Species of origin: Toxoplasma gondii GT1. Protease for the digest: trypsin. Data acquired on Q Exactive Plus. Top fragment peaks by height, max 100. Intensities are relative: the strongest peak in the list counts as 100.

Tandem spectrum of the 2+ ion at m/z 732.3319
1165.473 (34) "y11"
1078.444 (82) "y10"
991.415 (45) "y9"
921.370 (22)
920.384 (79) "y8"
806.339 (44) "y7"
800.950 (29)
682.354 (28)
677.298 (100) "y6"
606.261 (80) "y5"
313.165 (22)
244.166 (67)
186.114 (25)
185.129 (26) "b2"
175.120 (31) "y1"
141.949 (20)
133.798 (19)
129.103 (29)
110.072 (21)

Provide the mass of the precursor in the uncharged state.
1462.649 Da, i.e. (m/z − 1.00728) × 2.

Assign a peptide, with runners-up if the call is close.
- LANSSANEAGDVC[+57.0215]R (secure, 99%)

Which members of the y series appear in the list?
y1, y5, y6, y7, y8, y9, y10 and y11.

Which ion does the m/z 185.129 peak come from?
That peak, m/z 185.129, is b2: the first 2 residues (LA), charge 1+.

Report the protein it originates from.
TBC domain-containing protein (TGGT1_289820, S7UPX3), residues 796 to 809.

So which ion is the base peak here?
The peak at m/z 677.298 is the ion y6, which here means the last 6 residues (AGDVCR), charge 1+.